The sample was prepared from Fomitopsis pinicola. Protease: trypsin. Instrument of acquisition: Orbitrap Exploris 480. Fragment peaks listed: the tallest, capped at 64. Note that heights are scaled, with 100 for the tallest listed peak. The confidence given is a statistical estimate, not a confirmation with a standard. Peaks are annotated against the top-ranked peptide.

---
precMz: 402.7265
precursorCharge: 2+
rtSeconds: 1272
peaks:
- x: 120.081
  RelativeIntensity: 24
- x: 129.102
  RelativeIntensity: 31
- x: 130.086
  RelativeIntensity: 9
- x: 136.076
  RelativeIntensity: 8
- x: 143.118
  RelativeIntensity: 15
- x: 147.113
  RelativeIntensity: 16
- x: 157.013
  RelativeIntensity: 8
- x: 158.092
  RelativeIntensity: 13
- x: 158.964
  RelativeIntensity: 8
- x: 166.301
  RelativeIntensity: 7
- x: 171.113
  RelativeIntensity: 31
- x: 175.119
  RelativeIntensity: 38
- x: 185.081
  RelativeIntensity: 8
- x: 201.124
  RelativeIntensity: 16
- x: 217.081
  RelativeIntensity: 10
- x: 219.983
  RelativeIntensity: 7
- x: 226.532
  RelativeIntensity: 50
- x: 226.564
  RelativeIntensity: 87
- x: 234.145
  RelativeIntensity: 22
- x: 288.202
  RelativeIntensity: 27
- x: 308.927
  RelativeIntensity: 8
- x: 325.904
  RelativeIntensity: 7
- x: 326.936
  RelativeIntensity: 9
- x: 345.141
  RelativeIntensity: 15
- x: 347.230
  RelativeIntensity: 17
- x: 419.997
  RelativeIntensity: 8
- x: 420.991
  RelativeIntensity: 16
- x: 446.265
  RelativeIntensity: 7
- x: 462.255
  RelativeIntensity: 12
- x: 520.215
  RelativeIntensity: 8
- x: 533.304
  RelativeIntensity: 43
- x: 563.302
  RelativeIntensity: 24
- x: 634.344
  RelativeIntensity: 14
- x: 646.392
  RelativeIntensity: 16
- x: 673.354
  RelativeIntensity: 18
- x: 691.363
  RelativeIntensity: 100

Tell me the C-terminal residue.
K, that is, lysine.

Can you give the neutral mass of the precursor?
803.438 Da, the result of (m/z minus 1.00728) times 2.

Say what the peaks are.
| m/z | ion |
|---|---|
| 129.102 | y(1)-H2O+ |
| 130.086 | y(1)-NH3+ |
| 143.118 | a(2)+ |
| 147.113 | y(1)+ |
| 171.113 | b(2)+ |
| 234.145 | y(2)+ |
| 345.141 | internal GATD |
| 347.230 | y(3)+ |
| 462.255 | y(4)+ |
| 563.302 | y(5)+ |
| 634.344 | y(6)+ |
| 673.354 | y(7)-H2O+ |
| 691.363 | y(7)+ |

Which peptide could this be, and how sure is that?
LGATDLSK
Certainty: 0.99

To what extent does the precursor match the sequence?
Theoretical m/z 402.7267; mass error -0.5 ppm.

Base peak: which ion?
mz=691.363; ion=y(7)+; description=the last 7 residues (GATDLSK), charge 1+

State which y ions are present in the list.
y1, y2, y3, y4, y5, y6 and y7.